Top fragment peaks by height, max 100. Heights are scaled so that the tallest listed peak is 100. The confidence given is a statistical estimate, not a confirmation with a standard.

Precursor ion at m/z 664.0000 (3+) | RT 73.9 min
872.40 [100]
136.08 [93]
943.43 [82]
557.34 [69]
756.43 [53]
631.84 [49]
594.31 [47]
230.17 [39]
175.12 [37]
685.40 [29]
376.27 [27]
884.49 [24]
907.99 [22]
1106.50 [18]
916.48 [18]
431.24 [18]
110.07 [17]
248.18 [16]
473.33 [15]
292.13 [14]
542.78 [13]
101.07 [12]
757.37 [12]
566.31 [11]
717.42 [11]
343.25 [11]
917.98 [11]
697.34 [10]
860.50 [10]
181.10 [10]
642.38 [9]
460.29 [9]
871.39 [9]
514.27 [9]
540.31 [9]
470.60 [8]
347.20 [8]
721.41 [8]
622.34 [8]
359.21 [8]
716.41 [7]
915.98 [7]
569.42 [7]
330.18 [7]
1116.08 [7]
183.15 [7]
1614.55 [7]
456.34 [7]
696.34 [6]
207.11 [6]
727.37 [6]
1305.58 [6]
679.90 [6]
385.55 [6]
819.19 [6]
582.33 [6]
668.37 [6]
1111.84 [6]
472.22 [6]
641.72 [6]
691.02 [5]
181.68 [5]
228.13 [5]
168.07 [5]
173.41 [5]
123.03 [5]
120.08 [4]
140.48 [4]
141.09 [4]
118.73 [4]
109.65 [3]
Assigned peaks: 175.12: y1 +R; 347.20: y3 +AT; 460.29: y4 +L; 557.34: y5 +P; 685.40: y6 +Q; 756.43: y7 +A; 884.49: y8 +Q; 431.24: b2 +(+229.16)-SN; 594.31: b3 +Y; 757.37: b4 +Y; 872.40: b5 +D; 943.43: b6 +A; 1106.50: b7 +Y; 330.18: y3-NH3; 540.31: y5-NH3; 668.37: y6-NH3; 566.31: a3; 292.13: YQ internal; 101.07: imm(Q); 136.08: imm(Y); 230.17: whole tag
Suggested sequence: (+229.16)-SNYYDAYQAQPLATR
Estimated probability: 99%
Elemental formula: C86[13C]4H133N22[15N]O28 | Precursor mass error: -0.7 ppm | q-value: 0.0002 | From protein: Claudin (CLDN2, A0ABI7Y4F0) | Residues: 192-206 | Precursor neutral mass: 1988.978 Da

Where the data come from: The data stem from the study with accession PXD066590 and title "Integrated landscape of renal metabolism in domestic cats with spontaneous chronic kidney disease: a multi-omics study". The sample under study is from Felis catus. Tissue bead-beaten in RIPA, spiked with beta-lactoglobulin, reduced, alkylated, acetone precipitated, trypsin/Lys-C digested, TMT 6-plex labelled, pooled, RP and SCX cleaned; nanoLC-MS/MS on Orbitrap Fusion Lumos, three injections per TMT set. Sample details: material: kidney cortex. Digest: trypsin. Acquired on Orbitrap Fusion Lumos.